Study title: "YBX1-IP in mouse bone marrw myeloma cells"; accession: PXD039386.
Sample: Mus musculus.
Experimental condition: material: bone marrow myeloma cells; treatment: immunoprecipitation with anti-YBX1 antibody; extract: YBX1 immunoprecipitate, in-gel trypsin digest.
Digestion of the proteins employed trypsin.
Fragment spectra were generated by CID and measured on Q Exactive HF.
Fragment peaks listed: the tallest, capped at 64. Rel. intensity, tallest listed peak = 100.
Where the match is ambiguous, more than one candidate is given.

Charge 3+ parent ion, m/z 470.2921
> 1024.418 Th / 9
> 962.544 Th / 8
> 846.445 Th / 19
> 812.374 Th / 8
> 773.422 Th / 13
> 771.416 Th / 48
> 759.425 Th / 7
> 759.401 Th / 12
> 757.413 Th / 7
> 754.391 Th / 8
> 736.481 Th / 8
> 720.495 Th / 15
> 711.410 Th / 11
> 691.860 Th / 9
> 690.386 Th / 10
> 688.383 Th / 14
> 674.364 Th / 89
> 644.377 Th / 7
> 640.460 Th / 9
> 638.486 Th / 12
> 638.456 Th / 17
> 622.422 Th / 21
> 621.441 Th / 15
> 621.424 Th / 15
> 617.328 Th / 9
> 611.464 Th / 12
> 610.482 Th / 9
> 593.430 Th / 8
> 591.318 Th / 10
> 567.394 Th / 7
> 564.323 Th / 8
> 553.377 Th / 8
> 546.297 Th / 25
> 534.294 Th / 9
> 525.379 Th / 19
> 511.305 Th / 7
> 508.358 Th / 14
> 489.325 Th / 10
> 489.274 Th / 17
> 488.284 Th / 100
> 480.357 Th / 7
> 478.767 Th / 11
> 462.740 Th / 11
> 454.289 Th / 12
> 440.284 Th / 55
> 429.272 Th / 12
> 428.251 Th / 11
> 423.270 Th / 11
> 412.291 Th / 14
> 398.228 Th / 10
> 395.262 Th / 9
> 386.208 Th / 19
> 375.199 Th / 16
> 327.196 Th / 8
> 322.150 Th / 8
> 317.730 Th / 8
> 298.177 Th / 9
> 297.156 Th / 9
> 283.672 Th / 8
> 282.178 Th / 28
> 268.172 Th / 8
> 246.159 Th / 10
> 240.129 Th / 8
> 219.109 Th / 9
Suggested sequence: [Carbamidomethyl]-LKLLLPWLEAR (about even) or LK[Carbamidomethyl]LLLPWLEAR (less likely)
Too few site-determining ions to place the modification firmly.
Precursor neutral mass: 1407.854 Da
Annotation, assuming the first: [(246.159, "y2"), (282.178, "b2-17"), (375.199, "y3"), (386.208, "y6(2+)"), (395.262, "b3-17"), (412.291, "b3"), (488.284, "y4"), (508.358, "b4-17"), (525.379, "b4"), (621.441, "b5-17"), (638.456, "b5"), (674.364, "y5"), (754.391, "y6-17"), (771.416, "y6")]